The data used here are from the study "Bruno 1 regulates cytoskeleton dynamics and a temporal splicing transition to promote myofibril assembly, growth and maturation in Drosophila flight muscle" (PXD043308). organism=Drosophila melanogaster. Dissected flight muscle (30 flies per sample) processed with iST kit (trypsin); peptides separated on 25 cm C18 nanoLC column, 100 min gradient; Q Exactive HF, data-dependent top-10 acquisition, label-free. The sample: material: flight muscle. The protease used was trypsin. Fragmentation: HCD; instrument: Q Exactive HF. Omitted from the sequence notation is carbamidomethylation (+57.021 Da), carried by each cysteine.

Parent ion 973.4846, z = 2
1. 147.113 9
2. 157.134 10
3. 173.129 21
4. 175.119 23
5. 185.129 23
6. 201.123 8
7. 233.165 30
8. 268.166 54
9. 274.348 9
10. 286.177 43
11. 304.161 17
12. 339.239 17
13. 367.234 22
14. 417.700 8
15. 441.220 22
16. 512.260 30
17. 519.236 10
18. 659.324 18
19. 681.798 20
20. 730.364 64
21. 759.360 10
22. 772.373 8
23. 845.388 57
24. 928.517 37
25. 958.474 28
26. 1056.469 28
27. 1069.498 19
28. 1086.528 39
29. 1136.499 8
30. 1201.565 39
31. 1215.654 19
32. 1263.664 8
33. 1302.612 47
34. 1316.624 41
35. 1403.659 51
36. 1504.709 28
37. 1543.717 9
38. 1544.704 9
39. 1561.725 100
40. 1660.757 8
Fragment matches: 175.119 (y1) | 304.161 (y2) | 441.220 (y3) | 512.260 (y4) | 659.324 (y5) | 730.364 (y6) | 845.388 (y7) | 958.474 (y8) | 1086.528 (y9) | 1201.565 (y10) | 1302.612 (y11) | 1403.659 (y12) | 1504.709 (y13) | 1561.725 (y14) | 185.129 (b2) | 286.177 (b3) | 1069.498 (y9-NH3) | 1543.717 (y14-H2O) | 1544.704 (y14-NH3) | 268.166 (b3-H2O) | 367.234 (b4-H2O) | 157.134 (a2) | 173.129 (int. TV-CO) | 201.123 (int. TV)
Best candidate: LATVGTTTDQIDAFAHER
ID confidence: 0.99
Could also be: none in contention
Chemical formula: C83H132N24O30; Monoisotopic mass: 1944.9541 Da; Precursor mass error: +0.3 ppm; Residues whose order the peaks leave open: L1-A2